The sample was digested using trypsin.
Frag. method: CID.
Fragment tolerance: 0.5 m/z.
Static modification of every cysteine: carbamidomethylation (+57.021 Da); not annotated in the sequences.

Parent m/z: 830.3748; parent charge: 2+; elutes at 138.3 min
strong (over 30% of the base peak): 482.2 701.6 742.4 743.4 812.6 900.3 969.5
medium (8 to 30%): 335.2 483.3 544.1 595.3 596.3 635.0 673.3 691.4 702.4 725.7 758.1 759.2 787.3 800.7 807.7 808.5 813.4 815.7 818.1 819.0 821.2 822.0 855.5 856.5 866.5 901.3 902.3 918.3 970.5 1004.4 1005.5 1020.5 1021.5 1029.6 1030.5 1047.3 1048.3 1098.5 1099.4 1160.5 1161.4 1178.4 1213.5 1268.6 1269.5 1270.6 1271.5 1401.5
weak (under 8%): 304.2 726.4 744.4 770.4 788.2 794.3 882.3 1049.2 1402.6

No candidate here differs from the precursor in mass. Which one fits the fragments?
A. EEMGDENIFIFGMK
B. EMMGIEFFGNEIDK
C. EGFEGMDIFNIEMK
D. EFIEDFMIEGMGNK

Selected: A, EEMGDENIFIFGMK.

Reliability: very high
Annotated peaks: 335.2 = y3, 482.2 = y4, 483.3 = y4 iso1, 544.1 = b5-H2O, 595.3 = y5, 596.3 = y5 iso1, 673.3 = b6-H2O, 701.6 = y12 2+, 742.4 = y6, 743.4 = y6 iso1, 787.3 = b7-H2O, 855.5 = y7, 856.5 = y7 iso1, 900.3 = b8-H2O, 918.3 = b8, 969.5 = y8, 970.5 = y8 iso1, 1098.5 = y9, 1099.4 = y9 iso1, 1160.5 = b10-H2O, 1161.4 = b10-NH3, 1178.4 = b10, 1213.5 = y10, 1270.6 = y11, 1271.5 = y11 iso1, 1401.5 = y12, 1402.6 = y12 iso1